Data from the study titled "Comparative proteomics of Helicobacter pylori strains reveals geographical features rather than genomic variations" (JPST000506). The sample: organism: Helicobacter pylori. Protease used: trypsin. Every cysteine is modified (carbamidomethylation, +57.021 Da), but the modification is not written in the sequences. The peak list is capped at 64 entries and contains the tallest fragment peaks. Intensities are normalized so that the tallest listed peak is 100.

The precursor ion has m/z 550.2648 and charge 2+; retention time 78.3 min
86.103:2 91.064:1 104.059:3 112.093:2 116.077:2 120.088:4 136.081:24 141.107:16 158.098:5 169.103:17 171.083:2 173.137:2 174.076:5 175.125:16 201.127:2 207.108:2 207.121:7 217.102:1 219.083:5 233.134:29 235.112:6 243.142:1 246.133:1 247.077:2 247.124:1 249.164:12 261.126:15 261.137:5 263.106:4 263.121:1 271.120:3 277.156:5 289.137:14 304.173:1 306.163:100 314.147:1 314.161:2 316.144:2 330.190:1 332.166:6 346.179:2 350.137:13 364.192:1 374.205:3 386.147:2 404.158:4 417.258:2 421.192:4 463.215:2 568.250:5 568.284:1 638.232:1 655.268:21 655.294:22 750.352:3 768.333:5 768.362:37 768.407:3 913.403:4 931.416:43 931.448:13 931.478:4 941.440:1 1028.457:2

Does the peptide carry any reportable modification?
No.

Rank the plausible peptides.
1. APYLSFDMR: near certain, 99%

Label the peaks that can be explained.
y1: 175.125
y2: 306.163
y3: 421.192
y4: 568.250
y5: 655.294
y6: 768.362
y7: 931.448
y8: 1028.457
b2: 169.103
b3: 332.166
y1-NH3: 158.098
y2-NH3: 289.137
y3-NH3: 404.158
y6-H2O: 750.352
y7-H2O: 913.403
b3-H2O: 314.147
a2: 141.107
a3: 304.173
int. LS: 201.127
int. SF-H2O: 217.102
int. DM-CO: 219.083
int. PY-CO: 233.134
int. SF: 235.112
int. DM: 247.077
int. YL-CO: 249.164
int. PY: 261.126
int. FD: 263.106
int. YL: 277.156
int. YLS-H2O: 346.179
int. SFD: 350.137
int. YLS: 364.192

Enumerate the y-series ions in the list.
y1, y2, y3, y4, y5, y6, y7 and y8.

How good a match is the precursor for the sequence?
The error is -1.6 ppm relative to the theoretical m/z of 550.2657.